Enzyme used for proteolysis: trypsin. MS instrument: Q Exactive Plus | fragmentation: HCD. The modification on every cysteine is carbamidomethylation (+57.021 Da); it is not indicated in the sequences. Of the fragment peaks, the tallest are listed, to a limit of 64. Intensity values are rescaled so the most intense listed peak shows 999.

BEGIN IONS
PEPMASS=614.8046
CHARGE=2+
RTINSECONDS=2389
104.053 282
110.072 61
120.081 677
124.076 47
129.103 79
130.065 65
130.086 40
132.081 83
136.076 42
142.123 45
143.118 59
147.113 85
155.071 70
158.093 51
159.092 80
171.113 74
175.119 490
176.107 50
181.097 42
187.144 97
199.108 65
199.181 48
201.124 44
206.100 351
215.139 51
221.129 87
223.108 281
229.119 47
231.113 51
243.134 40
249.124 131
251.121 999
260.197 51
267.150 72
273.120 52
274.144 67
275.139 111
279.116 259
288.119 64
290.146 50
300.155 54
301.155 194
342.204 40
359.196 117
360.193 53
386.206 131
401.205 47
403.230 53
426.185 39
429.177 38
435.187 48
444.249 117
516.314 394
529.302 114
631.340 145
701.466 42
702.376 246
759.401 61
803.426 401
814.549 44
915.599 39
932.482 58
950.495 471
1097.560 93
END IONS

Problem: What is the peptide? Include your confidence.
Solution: MFFTADLIDR
Estimated confidence: secure

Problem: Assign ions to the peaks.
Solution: 104.053 is Imm-M | 120.081 is Imm-F | 158.093 is y1-NH3 | 175.119 is y1 | 201.124 is int(DL-CO) | 221.129 is int(FT-CO) | 229.119 is int(DL) | 231.113 is int(FT-H2O) | 249.124 is int(FT) | 251.121 is a2 | 273.120 is y2-NH3 | 279.116 is b2 | 288.119 is int(TAD) | 290.146 is y2 | 300.155 is int(ADL) | 342.204 is int(DLI) | 386.206 is y3-NH3 | 401.205 is int(TADL) | 403.230 is y3 | 426.185 is b3 | 435.187 is int(FTAD) | 516.314 is y4 | 631.340 is y5 | 702.376 is y6 | 803.426 is y7 | 932.482 is y8-H2O | 950.495 is y8 | 1097.560 is y9

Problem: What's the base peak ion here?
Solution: mz=251.121; ion=a2; description=the first 2 residues (MF), charge 1+, minus CO